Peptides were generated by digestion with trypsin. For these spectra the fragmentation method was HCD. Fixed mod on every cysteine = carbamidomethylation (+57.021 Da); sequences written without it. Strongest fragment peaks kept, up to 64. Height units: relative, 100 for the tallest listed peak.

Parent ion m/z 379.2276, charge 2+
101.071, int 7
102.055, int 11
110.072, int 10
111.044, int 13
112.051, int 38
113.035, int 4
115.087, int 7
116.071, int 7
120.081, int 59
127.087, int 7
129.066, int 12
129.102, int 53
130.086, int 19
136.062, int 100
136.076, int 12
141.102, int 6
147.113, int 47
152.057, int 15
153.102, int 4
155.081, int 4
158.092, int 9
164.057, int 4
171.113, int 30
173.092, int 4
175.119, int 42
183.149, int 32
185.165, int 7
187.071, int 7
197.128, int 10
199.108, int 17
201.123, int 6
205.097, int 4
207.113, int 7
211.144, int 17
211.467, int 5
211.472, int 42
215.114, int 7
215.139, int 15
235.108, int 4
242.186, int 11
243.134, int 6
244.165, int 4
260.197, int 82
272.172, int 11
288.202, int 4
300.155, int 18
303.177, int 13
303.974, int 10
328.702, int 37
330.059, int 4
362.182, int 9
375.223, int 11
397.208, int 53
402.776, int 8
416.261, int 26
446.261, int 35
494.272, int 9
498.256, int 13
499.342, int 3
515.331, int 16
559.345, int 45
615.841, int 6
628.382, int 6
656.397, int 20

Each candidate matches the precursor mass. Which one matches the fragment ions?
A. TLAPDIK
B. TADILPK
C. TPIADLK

(C)
The counts of b and y ions that match are 7 for A, 5 for B and 9 for C.

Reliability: very high
Fragment ions: 129.102 y1-18; 130.086 y1-17; 147.113 y1; 171.113 a2; 199.108 b2; 242.186 y2-18; 260.197 y2; 300.155 IAD internal; 328.702 y6^2; 375.223 y3; 397.208 PIAD internal; 446.261 y4; 498.256 b5; 559.345 y5; 656.397 y6